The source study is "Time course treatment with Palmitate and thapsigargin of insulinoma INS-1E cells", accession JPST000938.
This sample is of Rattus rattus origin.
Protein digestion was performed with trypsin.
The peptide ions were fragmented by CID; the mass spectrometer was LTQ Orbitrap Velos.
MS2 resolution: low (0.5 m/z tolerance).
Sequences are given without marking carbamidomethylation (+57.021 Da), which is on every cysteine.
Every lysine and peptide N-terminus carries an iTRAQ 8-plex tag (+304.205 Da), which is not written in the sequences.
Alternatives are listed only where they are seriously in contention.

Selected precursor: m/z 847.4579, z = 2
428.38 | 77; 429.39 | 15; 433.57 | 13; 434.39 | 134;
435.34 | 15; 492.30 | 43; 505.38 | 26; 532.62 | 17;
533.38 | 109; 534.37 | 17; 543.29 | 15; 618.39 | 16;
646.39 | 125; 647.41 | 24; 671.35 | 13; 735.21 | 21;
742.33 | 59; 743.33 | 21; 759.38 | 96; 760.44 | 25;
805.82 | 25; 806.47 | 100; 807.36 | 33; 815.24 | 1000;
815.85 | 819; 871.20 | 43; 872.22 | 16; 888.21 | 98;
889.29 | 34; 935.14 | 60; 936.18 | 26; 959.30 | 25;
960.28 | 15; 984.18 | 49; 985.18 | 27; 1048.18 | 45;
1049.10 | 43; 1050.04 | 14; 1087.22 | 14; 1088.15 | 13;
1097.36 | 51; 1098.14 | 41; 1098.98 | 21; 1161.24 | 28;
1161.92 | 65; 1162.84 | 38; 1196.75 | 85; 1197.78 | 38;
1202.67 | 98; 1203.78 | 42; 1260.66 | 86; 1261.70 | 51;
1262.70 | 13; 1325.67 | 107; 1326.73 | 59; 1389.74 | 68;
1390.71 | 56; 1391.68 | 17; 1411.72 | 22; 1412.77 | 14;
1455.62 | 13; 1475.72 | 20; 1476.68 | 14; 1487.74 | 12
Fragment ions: {"y4": 492.30, "y6 +QD": 735.21, "y7 +A": 806.47, "y11": 1260.66, "b1 +E": 434.39, "b2 +V": 533.38, "b3 +L": 646.39, "b4 +L": 759.38, "b5 +E": 888.21, "b8 +AQD": 1202.67, "a2": 505.38, "b1 iso1": 435.34, "b2 iso1": 534.37, "b3 iso1": 647.41, "b4 iso1": 760.44, "y7 iso1": 807.36, "b5 iso1": 889.29, "b8 iso1": 1203.78, "y11 iso1": 1261.70}
Putative peptide: EVLLEAQDM[Oxidation]AVR
Probability: 99%
Alternative assignments: n/a
Elemental formula: C65[13C]7H124N19[15N]O24S
Monoisotopic mass: 1692.9023 Da
Intensity explained: 26%
Bond coverage: 7 of 11
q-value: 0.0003
Protein match: Large ribosomal subunit protein uL22m (Mrpl22, P0C2C0)
Protein positions: 113-124
Order taken from the database: Q7-D8, M9-R12